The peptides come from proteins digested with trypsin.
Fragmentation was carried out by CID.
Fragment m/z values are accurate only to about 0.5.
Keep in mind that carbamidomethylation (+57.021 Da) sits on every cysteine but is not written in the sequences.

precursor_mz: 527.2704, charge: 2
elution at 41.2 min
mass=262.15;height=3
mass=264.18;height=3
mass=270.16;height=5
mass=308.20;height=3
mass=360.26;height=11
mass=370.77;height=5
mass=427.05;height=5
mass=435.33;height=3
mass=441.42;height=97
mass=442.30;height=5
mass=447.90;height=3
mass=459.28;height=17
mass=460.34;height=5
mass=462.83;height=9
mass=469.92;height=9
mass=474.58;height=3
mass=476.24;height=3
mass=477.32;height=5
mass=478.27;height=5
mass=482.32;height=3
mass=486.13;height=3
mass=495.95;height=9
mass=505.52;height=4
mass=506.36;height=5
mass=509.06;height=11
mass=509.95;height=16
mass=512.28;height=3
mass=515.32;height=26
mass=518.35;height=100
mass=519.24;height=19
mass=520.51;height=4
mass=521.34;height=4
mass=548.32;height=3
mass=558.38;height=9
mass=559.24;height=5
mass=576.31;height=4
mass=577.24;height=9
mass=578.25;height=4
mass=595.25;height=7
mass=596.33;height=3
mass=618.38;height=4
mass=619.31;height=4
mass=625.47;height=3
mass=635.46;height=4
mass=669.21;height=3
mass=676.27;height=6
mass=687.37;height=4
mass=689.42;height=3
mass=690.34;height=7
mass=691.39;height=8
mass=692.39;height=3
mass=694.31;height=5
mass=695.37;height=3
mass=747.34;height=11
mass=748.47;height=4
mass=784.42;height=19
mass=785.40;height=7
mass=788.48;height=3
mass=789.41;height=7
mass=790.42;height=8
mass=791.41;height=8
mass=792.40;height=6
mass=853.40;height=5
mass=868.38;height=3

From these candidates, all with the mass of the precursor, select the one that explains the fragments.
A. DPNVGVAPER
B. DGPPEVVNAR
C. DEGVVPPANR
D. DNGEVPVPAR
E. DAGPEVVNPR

Selected: B, DGPPEVVNAR.

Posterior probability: 99%
Peak identities: 270.16 = b3; 360.26 = y3; 441.42 = y8(2+); 459.28 = y4; 460.34 = y4 13C; 469.92 = y9(2+); 518.35 = precursor-18(2+); 558.38 = y5; 577.24 = b6-18; 578.25 = b6-18 13C; 595.25 = b6; 596.33 = b6 13C; 676.27 = b7-18; 687.37 = y6; 694.31 = b7; 784.42 = y7; 785.40 = y7 13C; 790.42 = b8-18; 791.41 = b8-17